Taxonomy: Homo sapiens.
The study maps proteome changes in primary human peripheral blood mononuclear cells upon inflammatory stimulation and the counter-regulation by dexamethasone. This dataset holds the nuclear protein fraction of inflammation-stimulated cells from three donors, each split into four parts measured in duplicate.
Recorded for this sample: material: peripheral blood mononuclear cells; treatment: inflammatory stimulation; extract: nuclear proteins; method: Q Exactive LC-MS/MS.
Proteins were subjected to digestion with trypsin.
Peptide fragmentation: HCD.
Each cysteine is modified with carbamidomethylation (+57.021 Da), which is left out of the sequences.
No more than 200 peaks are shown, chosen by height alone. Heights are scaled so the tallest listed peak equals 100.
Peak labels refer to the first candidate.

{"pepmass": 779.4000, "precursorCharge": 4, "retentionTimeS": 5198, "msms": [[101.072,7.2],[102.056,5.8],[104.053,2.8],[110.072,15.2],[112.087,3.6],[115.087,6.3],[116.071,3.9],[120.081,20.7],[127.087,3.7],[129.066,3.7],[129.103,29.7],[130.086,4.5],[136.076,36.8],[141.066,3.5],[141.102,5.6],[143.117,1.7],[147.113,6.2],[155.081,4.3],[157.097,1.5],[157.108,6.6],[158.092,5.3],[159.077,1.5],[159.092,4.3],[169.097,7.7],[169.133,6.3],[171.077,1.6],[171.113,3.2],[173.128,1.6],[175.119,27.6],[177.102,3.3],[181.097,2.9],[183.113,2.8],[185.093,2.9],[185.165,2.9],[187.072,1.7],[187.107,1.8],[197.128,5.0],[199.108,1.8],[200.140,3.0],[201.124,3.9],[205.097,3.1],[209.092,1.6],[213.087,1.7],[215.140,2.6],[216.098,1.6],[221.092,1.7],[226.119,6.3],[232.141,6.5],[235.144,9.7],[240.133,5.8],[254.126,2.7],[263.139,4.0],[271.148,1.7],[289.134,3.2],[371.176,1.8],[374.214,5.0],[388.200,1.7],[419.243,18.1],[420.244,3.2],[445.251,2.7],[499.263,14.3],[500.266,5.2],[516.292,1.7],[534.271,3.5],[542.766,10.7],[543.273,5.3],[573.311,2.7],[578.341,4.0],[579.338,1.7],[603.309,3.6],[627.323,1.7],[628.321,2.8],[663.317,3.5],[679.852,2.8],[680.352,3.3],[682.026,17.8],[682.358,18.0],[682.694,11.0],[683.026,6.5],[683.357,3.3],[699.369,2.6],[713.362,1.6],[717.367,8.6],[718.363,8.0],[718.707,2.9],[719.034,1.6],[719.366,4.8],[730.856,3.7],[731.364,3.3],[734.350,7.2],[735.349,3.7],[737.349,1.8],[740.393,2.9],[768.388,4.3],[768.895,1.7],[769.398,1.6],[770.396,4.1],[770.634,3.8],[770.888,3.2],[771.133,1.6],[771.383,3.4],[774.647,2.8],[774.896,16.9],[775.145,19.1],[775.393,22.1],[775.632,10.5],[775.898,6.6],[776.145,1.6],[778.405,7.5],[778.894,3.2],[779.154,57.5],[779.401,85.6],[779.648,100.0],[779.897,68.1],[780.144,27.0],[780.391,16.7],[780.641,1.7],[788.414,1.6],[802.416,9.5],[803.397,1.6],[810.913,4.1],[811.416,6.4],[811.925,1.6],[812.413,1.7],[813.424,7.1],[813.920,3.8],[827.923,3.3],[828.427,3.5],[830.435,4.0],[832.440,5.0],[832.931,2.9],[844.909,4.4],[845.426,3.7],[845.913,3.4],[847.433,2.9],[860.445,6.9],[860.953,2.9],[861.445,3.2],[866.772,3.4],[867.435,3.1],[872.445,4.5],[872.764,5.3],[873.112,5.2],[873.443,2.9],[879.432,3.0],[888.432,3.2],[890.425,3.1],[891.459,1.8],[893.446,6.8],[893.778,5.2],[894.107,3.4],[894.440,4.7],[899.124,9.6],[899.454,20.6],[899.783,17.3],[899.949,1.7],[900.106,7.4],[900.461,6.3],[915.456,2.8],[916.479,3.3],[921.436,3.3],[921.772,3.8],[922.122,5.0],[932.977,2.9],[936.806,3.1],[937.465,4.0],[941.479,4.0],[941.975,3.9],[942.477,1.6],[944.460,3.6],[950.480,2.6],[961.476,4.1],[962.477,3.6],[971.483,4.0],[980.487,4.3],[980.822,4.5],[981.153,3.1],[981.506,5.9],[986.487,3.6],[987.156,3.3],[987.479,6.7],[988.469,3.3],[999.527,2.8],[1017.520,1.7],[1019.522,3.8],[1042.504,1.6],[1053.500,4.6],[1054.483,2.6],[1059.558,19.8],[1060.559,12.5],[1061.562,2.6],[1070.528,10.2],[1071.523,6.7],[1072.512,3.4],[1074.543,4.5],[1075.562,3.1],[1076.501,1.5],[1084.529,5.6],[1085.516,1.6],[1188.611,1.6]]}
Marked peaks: 101.072 -> imm(Q); 102.056 -> imm(E); 104.053 -> imm(M); 112.087 -> imm(R-17); 157.108 -> y_1-18; 158.092 -> y_1-17; 175.119 -> y_1; 289.134 -> y_2-17; 419.243 -> y_3; 420.244 -> y_3 iso1; 499.263 -> b_4; 500.266 -> b_4 iso1; 534.271 -> y_4; 627.323 -> b_5; 628.321 -> b_5 iso1; 663.317 -> y_5; 682.026 -> y_17(3+); 682.358 -> y_17(3+) iso1; 682.694 -> y_17(3+) iso2; 683.026 -> y_17(3+) iso3; 730.856 -> y_12(2+); 734.350 -> y_6; 735.349 -> y_6 iso1; 740.393 -> b_6; 774.647 -> parent-18(4+); 774.896 -> parent-17(4+); 775.145 -> parent-17(4+) iso1; 775.393 -> parent-17(4+) iso2; 779.154 -> parent(4+); 779.401 -> parent(4+) iso1; 779.648 -> parent(4+) iso2; 779.897 -> parent(4+) iso3; 844.909 -> y_14(2+); 847.433 -> y_7; 872.445 -> y_22(3+); 899.124 -> b_23(3+); 899.454 -> b_23(3+) iso1; 899.783 -> b_23(3+) iso2; 932.977 -> b_16-17(2+); 936.806 -> b_24(3+); 941.479 -> b_16(2+); 941.975 -> b_16(2+) iso1; 942.477 -> b_16(2+) iso2; 944.460 -> y_8-17; 961.476 -> y_8; 962.477 -> y_8 iso1; 980.487 -> b_25(3+); 980.822 -> b_25(3+) iso1; 981.153 -> b_25(3+) iso2; 986.487 -> y_25(3+); 1053.500 -> b_9-17; 1070.528 -> b_9; 1071.523 -> b_9 iso1; 1076.501 -> y_9
What it could be:
  RQVDQLTNDKARVEVERDNLAEDIMR selected as M+1: fairly high
Modified residues: none; Molecular formula: C127H217N43O46S; Explained intensity: 49%; Backbone bonds with an ion: 17 of 25; Protein: Vimentin (VIM, P08670); Order taken from the database: Q2-D4, T7-D9, K10-R12, V13-E14, V15-E16